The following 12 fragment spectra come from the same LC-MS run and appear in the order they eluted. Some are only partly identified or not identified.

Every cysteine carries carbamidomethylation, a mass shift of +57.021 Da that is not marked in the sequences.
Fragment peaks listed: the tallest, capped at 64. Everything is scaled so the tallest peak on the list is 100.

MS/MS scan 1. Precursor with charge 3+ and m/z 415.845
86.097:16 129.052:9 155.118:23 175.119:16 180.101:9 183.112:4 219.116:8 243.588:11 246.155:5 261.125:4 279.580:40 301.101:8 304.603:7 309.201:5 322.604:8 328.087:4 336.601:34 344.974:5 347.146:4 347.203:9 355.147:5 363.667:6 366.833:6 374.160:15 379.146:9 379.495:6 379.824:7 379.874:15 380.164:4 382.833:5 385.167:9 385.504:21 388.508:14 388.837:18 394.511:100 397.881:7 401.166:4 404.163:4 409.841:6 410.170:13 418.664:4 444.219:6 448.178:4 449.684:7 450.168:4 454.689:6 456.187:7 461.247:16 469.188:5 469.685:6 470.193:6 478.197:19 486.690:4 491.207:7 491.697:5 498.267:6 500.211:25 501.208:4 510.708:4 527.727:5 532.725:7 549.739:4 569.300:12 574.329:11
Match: M[+15.9949]VTGDNINTAR with a calcium ion in place of two protons (+37.947 Da) (unlocalised)
Estimated confidence: very likely
Fragment assignments: 86.097 is immonium L/I; 175.119 is y1; 183.112 is b2-CH4SO; 219.116 is a2; 246.155 is y2; 347.203 is y3; 366.833 is y10+++; 394.511 is precursor-CH4SO+++; 409.841 is precursor-H2O+++; 410.170 is precursor-NH3+++; 444.219 is y4-NH3; 449.684 is y8++; 461.247 is y4; 491.207 is y9-H2O++; 491.697 is y9-NH3++; 500.211 is y9++; 549.739 is y10++; 574.329 is y5

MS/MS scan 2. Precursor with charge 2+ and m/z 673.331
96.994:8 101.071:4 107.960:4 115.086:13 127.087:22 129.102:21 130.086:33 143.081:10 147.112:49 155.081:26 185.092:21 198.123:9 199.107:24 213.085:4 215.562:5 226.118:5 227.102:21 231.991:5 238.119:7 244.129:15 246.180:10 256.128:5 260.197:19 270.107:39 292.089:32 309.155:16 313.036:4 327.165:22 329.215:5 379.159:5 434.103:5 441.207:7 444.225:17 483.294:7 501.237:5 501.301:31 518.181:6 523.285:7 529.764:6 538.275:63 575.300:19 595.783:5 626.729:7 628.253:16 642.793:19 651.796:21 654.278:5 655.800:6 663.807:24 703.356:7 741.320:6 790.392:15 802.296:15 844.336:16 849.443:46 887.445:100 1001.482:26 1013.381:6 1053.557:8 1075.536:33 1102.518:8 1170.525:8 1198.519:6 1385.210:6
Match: AATTNPSQGE[+14.0157]DLK
Estimated confidence: likely
Could also be: AATTNPSQGED[+14.0157]LK, long shot
Too few site-determining ions to place the modification firmly.
Fragment assignments under the best match: 101.071 is immonium Q; 115.086 is a2; 129.102 is y1-H2O; 130.086 is y1-NH3; 143.081 is b2; 147.112 is y1; 226.118 is b3-H2O; 244.129 is b3; 260.197 is y2; 327.165 is b4-H2O; 441.207 is b5-H2O; 444.225 is y8++; 575.300 is y5; 628.253 is int PSQGE[+14.0157]D; 703.356 is y6; 790.392 is y7; 887.445 is y8; 1001.482 is y9; 1102.518 is y10

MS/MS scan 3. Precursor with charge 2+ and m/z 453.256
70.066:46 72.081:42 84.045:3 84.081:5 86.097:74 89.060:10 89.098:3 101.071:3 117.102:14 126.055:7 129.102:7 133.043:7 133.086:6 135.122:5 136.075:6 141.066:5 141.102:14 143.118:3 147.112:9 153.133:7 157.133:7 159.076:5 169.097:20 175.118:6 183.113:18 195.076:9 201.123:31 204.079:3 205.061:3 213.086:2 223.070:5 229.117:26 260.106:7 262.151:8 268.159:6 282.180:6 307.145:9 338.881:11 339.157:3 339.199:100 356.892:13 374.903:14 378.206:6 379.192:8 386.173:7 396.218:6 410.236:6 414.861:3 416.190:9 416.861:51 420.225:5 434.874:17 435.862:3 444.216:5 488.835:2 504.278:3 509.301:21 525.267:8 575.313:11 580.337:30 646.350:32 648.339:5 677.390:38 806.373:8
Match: LDPALQDK[+6.0201]
Estimated confidence: near certain
Elemental formula: C33[13C]6H66N10O14
Calculated mass: 904.4961 Da
Cleavages seen: 6 of 7
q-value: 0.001
Fragment assignments: 70.066 is immonium P; 84.045 is immonium Q-NH3; 86.097 is immonium L/I; 101.071 is immonium Q; 135.122 is y1-H2O; 141.102 is int PA-CO; 153.133 is y1; 169.097 is int PA; 201.123 is a2; 213.086 is int DP; 229.117 is b2; 268.159 is y2; 282.180 is int PAL; 339.199 is y6++; 378.206 is y3-H2O; 379.192 is b4-H2O; 396.218 is y3; 410.236 is int PALQ; 509.301 is y4; 525.267 is int PALQD; 580.337 is y5; 677.390 is y6

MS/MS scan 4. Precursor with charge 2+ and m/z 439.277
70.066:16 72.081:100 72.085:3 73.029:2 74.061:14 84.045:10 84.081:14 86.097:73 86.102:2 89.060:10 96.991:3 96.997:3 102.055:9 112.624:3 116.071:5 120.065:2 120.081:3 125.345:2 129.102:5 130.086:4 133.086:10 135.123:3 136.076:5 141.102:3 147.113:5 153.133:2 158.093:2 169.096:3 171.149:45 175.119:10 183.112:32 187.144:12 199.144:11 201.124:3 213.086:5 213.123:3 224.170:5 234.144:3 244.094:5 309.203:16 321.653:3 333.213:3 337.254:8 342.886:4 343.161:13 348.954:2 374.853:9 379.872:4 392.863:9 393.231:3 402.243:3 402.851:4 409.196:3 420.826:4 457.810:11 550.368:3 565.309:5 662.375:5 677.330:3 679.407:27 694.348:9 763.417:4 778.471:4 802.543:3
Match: VVENVIAK[+6.0201]
Estimated confidence: likely
Fragment assignments: 72.081 is immonium V; 84.045 is immonium E-H2O; 86.097 is immonium L/I; 102.055 is immonium E; 135.123 is y1-H2O; 153.133 is y1; 171.149 is a2; 199.144 is b2; 224.170 is y2; 244.094 is int EN; 337.254 is y3; 343.161 is int VEN; 550.368 is y5; 662.375 is y6-NH3; 679.407 is y6; 778.471 is y7

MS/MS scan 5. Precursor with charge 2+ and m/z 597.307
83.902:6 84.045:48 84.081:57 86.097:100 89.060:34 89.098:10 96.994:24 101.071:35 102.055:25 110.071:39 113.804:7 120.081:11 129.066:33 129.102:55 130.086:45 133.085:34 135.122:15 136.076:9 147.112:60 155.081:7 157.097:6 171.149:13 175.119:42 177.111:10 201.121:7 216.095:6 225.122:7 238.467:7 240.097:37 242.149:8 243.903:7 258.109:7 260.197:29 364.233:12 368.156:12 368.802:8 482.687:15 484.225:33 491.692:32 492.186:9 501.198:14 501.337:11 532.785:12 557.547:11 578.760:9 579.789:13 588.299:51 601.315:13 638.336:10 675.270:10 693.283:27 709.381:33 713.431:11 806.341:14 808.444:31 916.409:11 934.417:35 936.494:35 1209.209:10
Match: EQQVADLQLK, carrying a sodium ion in place of a proton (+21.982 Da) at an undetermined site
Estimated confidence: very likely
Fragment assignments: 84.045 is immonium E-H2O; 84.081 is immonium K-NH3; 86.097 is immonium L/I; 101.071 is immonium Q; 102.055 is a1; 129.102 is y1-H2O; 130.086 is y1-NH3; 147.112 is y1; 240.097 is b2-H2O; 242.149 is int LQ; 258.109 is b2; 260.197 is y2; 368.156 is b3-H2O; 501.337 is y4; 532.785 is y9++; 588.299 is precursor-H2O++; 638.336 is y5; 675.270 is b6-H2O; 693.283 is b6; 709.381 is y6; 808.444 is y7; 916.409 is b8-H2O; 934.417 is b8; 936.494 is y8

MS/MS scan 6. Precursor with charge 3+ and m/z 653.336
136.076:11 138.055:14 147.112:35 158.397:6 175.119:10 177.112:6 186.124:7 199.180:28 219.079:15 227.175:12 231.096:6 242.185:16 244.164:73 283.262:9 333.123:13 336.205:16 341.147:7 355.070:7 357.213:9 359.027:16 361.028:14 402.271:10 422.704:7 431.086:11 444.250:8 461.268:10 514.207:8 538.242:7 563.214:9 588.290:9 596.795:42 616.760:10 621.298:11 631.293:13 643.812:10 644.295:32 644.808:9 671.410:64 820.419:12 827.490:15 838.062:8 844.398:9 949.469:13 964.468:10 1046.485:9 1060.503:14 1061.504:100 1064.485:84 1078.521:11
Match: AM[+15.9949]NPQDLQNTGVPIAATAK with an M+2 precursor
Estimated confidence: likely
Fragment assignments: 147.112 is y1; 219.079 is b2; 333.123 is b3; 336.205 is y7++; 444.250 is y5-NH3; 461.268 is y5; 671.410 is y7; 827.490 is y9

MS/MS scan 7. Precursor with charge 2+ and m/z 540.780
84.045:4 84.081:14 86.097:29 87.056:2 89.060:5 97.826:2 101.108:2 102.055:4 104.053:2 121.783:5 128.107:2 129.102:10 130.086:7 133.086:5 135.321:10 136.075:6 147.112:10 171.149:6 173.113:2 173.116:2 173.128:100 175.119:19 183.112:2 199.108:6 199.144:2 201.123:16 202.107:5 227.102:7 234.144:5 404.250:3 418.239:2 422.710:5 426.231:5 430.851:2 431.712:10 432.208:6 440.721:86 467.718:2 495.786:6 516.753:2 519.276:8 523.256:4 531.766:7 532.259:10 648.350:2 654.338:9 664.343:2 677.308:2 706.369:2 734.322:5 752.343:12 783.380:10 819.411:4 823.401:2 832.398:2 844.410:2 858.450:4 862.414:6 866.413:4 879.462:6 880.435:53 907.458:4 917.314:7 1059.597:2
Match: SLPEIDGLSK, carrying a sodium ion in place of a proton (+21.982 Da) at an undetermined site
Estimated confidence: very likely
Fragment assignments: 84.045 is immonium E-H2O; 84.081 is immonium K-NH3; 86.097 is immonium L/I; 101.108 is immonium K; 102.055 is immonium E; 129.102 is y1-H2O; 130.086 is y1-NH3; 147.112 is y1; 173.128 is a2; 183.112 is b2-H2O; 199.108 is int PE-CO; 201.123 is b2; 227.102 is int PE; 234.144 is y2; 404.250 is y4; 431.712 is y8-H2O++; 432.208 is y8-NH3++; 440.721 is y8++; 654.338 is y6; 677.308 is b6; 783.380 is y7; 880.435 is y8

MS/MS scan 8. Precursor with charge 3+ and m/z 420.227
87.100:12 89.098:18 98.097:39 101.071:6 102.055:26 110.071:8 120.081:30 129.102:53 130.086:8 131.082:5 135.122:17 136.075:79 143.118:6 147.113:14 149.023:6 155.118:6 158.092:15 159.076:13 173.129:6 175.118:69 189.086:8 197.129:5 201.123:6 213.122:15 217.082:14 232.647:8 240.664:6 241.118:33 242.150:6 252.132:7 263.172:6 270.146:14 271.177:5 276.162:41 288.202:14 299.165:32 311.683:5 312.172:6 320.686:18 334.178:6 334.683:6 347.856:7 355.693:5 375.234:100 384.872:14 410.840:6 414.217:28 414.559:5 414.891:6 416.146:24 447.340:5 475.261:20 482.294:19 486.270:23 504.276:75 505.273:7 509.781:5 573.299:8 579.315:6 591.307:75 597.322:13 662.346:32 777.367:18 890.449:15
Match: [+26.0157]-VDKLDASESLR
Estimated confidence: very likely
Calculated mass: 1257.6565 Da
Cleavages seen: 9 of 10
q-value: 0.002
Fragment assignments: 98.097 is a1; 102.055 is immonium E; 131.082 is int AS-CO; 158.092 is y1-NH3; 159.076 is int AS; 173.129 is int SL-CO; 175.118 is y1; 189.086 is int SE-CO; 201.123 is int SL; 213.122 is a2; 217.082 is int SE; 232.647 is b4-H2O++; 241.118 is b2; 271.177 is y2-NH3; 288.202 is y2; 299.165 is b5++; 334.683 is b6++; 375.234 is y3; 414.217 is precursor-H2O+++; 482.294 is b4; 486.270 is y4-H2O; 504.276 is y4; 509.781 is y9++; 573.299 is y5-H2O; 579.315 is b5-H2O; 591.307 is y5; 597.322 is b5; 662.346 is y6; 777.367 is y7; 890.449 is y8

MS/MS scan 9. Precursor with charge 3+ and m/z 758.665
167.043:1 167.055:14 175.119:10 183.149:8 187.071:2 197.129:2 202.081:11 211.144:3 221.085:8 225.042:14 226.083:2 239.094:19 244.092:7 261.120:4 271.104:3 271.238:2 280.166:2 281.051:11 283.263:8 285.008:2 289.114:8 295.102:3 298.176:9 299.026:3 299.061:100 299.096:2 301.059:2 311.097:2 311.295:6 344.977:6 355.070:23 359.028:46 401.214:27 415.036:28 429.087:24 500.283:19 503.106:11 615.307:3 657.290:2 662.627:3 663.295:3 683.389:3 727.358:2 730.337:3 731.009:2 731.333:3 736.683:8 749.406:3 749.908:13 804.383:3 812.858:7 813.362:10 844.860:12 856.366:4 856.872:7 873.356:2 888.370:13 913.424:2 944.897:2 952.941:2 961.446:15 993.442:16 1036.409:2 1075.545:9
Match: SGGSPLSPVIYDSDM[+15.9949]DDVPER with a sodium ion in place of a proton (+21.982 Da); the site is not settled
Estimated confidence: toss-up
Fragment assignments: 175.119 is y1; 202.081 is b3; 261.120 is a4; 271.104 is b4-H2O; 280.166 is int SPL-H2O; 289.114 is b4; 298.176 is int SPL; 401.214 is y3; 500.283 is y4; 615.307 is y5; 730.337 is y6; 812.858 is y14-CH4SO++; 813.362 is y14-CH4SO++ isotope; 844.860 is y14++; 888.370 is y15++; 961.446 is y17-CH4SO++; 993.442 is y17++

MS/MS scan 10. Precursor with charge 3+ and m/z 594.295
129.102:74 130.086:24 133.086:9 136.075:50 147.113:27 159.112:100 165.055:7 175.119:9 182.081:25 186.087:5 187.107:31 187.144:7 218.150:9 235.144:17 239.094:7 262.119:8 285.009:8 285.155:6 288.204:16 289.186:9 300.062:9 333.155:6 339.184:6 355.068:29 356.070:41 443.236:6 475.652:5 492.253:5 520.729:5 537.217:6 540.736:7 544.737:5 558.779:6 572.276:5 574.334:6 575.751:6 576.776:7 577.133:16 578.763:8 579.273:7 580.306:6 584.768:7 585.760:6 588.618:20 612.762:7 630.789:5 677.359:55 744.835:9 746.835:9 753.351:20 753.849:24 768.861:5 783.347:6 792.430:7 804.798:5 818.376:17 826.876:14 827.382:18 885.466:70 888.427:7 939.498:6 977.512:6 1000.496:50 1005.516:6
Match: KFNALFAQGNYSEAAK + a sodium ion in place of a proton (+21.982 Da) (site open)
Estimated confidence: very likely
Fragment assignments: 129.102 is y1-H2O; 130.086 is y1-NH3; 136.075 is immonium Y; 147.113 is y1; 218.150 is y2; 289.186 is y3; 333.155 is int FNA; 443.236 is b4-H2O; 574.334 is b5; 588.618 is precursor-NH3+++; 744.835 is y14-NH3++; 746.835 is b13++; 753.351 is y14++; 753.849 is y14++ isotope; 792.430 is b7; 818.376 is y15-NH3++; 826.876 is y15++; 827.382 is y15++ isotope; 977.512 is b9

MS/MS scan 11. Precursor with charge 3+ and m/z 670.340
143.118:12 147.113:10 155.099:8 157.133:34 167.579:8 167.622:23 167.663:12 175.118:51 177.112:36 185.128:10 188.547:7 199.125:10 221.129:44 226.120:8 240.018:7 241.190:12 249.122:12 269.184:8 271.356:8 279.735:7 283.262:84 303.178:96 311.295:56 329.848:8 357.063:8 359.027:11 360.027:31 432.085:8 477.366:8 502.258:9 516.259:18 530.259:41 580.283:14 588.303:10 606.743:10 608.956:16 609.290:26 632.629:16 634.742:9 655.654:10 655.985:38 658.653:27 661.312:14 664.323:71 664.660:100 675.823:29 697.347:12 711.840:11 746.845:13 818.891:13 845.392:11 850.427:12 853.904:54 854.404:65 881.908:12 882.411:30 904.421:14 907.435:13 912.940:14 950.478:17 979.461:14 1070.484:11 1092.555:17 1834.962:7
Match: none found

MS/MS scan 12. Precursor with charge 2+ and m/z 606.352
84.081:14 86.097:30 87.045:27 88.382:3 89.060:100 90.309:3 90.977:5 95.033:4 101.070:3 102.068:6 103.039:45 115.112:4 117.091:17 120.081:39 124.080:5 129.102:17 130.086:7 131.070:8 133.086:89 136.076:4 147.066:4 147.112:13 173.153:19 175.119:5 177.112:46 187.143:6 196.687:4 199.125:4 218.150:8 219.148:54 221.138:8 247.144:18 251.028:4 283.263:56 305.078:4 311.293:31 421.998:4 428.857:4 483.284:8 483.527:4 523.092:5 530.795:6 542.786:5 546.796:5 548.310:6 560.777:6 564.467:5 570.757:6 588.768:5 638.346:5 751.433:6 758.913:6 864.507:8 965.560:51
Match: FVTILEGVLAK with a sodium ion in place of a proton (+21.982 Da) (unlocalised)
Estimated confidence: very likely
Fragment assignments: 84.081 is immonium K-NH3; 86.097 is immonium L/I; 120.081 is immonium F; 129.102 is y1-H2O; 130.086 is y1-NH3; 147.112 is y1; 218.150 is y2; 219.148 is a2; 247.144 is b2; 483.284 is y9++; 638.346 is y6; 751.433 is y7; 864.507 is y8; 965.560 is y9

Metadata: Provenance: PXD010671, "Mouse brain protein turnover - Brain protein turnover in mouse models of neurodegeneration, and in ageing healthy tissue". The sample was obtained from Mus musculus. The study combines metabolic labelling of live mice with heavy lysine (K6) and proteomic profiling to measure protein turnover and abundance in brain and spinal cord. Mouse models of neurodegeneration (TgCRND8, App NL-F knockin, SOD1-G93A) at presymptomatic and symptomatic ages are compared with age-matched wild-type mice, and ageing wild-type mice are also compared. The sample: medium: heavy lysine (13C6-lysine) diet. Protease: trypsin. Fragmentation was carried out by HCD, with Q Exactive as the instrument.